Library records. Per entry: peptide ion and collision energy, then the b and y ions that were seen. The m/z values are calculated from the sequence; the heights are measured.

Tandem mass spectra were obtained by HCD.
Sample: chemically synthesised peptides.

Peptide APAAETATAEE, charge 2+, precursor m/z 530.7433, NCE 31
(148.06 999) y1
(713.35 240) b8
(612.30 220) b7
(277.10 190) y2
(541.26 190) b6
(784.38 190) b9
(440.21 160) b5
(240.13 120) b3
(169.10 110) b2
(913.43 100) b10
(311.17 70) b4

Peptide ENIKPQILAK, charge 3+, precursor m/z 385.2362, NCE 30
(669.43 999) y6
(218.15 609) y2
(331.23 599) y3
(147.11 549) y1
(399.27 430) y7++
(335.22 420) y6++
(444.32 270) y4
(572.38 120) y5
(797.52 60) y7
(244.09 40) b2
(512.83 40) y9++
(166.12 20) y3++

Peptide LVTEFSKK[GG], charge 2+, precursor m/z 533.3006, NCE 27
(853.44 999) y6
(213.16 330) b2
(623.35 330) y4
(752.39 160) y5
(476.28 150) y3
(427.22 140) y6++
(952.51 60) y7
(314.21 50) b3
(389.25 50) y2
(261.16 40) y1
(443.25 20) b4

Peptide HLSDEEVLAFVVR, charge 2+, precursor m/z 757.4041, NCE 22
(1263.66 999) y11
(251.15 849) b2
(1376.74 160) y12
(591.36 110) y5
(1061.60 110) y9
(453.21 100) b4
(932.56 100) y8
(810.36 90) b7
(923.45 90) b8
(175.12 80) y1
(520.32 80) y4
(704.45 80) y6
(1176.63 80) y10
(803.51 70) y7
(994.48 60) b9
(373.26 50) y3
(582.25 40) b5
(1141.55 40) b10

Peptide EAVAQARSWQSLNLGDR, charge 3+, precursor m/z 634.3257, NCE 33
(801.41 999) y14++
(850.95 450) y15++
(701.86 410) y12++
(765.89 410) y13++
(774.41 330) y7
(574.29 270) y5
(201.09 250) b2
(175.12 170) y1
(347.17 100) y3
(687.38 90) y6
(460.25 80) y4
(886.46 80) y16++
(902.47 80) y8
(300.16 70) b3
(666.34 70) y11++
(1175.58 30) y10
(371.19 20) b4
(999.50 20) b9
(1088.55 20) y9

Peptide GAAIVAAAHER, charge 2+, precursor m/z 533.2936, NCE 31
(753.40 999) y7
(654.33 979) y6
(200.10 519) b3
(583.29 390) y5
(313.19 350) b4
(377.20 190) y7++
(512.26 190) y4
(469.26 140) y9++
(433.75 130) y8++
(866.48 120) y8
(412.26 100) b5
(441.22 100) y3
(129.07 70) b2
(175.12 60) y1
(327.67 60) y6++
(483.29 50) b6
(304.16 40) y2
(937.52 30) y9
(292.15 20) y5++
(554.33 20) b7
(504.78 10) y10++

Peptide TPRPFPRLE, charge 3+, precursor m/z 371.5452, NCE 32
(506.29 999) y8++
(514.30 500) y4
(758.42 440) y6
(355.21 120) b3
(457.76 90) y7++
(417.25 70) y3
(148.06 40) y1
(661.37 40) y5
(261.14 30) y2
(178.11 20) b3++
(226.63 20) b4++
(257.65 20) y4++
(599.33 20) b5
(379.71 10) y6++
(483.29 10) b8++

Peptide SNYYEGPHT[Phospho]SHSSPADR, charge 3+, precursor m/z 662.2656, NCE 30
(202.08 999) b2
(664.77 859) y12++
(811.33 609) b7
(810.83 569) y14++
(365.15 440) b3
(892.36 430) y15++
(632.30 360) y6
(729.29 310) y13++
(175.12 290) y1
(636.26 290) y11++
(458.24 260) y4
(545.27 170) y5
(856.39 170) y8
(769.36 150) y7
(948.38 140) b8
(587.74 130) y10++
(385.18 80) y7++
(657.25 70) b5
(428.70 50) y8++
(528.21 50) b4
(290.15 30) y2

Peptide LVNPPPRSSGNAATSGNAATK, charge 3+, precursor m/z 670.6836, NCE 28
(842.42 999) y18++
(899.45 569) y19++
(793.90 340) y17++
(213.16 220) b2
(327.20 160) b3
(749.38 140) y8
(648.33 90) y7
(820.42 60) y9
(745.37 50) y16++
(561.30 40) y6
(891.45 40) y10
(375.19 20) y8++
(248.16 10) y2
(631.34 10) b13++
(948.98 10) y20++